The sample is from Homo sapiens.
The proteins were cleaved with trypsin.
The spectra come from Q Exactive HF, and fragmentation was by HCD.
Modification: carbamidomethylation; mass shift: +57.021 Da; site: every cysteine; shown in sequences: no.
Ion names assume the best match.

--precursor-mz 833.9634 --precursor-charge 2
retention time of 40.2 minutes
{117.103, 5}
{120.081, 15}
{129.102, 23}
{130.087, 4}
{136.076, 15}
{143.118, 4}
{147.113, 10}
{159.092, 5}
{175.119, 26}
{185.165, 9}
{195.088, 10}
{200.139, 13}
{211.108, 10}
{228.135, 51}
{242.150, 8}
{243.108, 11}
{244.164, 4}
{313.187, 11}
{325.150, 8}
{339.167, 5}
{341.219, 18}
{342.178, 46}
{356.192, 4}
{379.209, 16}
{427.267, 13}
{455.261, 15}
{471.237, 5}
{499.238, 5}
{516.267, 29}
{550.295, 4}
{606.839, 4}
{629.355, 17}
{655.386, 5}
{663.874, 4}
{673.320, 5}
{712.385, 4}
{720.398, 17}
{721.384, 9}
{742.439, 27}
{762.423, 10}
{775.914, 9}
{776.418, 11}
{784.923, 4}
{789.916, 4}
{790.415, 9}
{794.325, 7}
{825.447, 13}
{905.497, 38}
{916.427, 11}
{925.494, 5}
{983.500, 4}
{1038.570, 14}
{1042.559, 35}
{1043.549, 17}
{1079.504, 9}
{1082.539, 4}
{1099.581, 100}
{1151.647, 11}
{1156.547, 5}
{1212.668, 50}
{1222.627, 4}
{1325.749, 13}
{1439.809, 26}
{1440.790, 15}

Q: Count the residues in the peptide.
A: Its length is 14 residues.

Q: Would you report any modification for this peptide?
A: Modifications to report: none.

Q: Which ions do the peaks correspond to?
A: 175.12 is y1, 379.21 is y3, 516.27 is y4, 629.36 is y5, 742.44 is y6, 905.50 is y7, 1042.56 is y8, 1099.58 is y9, 550.30 is y9²⁺, 1212.67 is y10, 606.84 is y10²⁺, 1325.75 is y11, 1439.81 is y12, 720.40 is y12²⁺, 228.14 is b2, 342.18 is b3, 455.26 is b4, 762.42 is b7, 925.49 is b8, 1038.57 is b9, 1151.65 is b10, 499.24 is y4-NH3, 1082.54 is y9-NH3, 775.91 is y13-NH3²⁺, 211.11 is b2-NH3, 325.15 is b3-NH3, 200.14 is a2, 427.27 is a4, 825.45 is prec-NH3²⁺, 195.09 is GH internal, 243.11 is QN internal, 341.22 is NLL internal, 356.19 is QNL internal, 471.24 is LGHY internal, 120.08 is F immonium, 136.08 is Y immonium, 776.42 is y13-NH3²⁺ M+1

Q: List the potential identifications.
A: VQNLLGHYLIHGFR
Chance of being right: 99%

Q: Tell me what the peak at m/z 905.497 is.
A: m/z 905.497 represents y7, namely the last 7 residues (YLIHGFR), charge 1+.

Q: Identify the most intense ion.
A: For m/z 1099.581, the assignment is y9: the last 9 residues (GHYLIHGFR), charge 1+.

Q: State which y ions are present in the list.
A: y1, y3, y4, y5, y6, y7, y8, y9, y10, y11 and y12.